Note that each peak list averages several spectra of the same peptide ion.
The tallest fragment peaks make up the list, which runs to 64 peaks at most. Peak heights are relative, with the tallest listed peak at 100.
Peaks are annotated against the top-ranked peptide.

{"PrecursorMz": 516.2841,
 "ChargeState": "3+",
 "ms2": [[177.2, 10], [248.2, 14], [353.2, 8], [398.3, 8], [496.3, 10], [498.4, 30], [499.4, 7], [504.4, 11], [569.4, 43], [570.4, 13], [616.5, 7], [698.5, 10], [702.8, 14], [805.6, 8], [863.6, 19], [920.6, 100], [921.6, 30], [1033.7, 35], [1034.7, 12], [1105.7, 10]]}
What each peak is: 248.2 (y2 +TK); 498.4 (y4 +LH); 569.4 (y5 +A); 863.6 (y7 +FF); 920.6 (y8 +G); 1033.7 (y9 +I); 702.8 (y13^2+); 698.5 (y6-H2O); 496.3 (b6-H2O); 499.4 (y4 M+1); 570.4 (y5 M+1); 921.6 (y8 M+1); 1034.7 (y9 M+1)
Likeliest peptide: AAATQAIGFFALHTK [99%]
Formula: C72H111N19O19; Share of listed intensity explained: 84%; Backbone bonds with an ion: 7 of 14

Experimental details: Material from Zea mays was analysed. The peptide ions were fragmented by HCD. The fragment scans are low resolution (about ±0.5 m/z).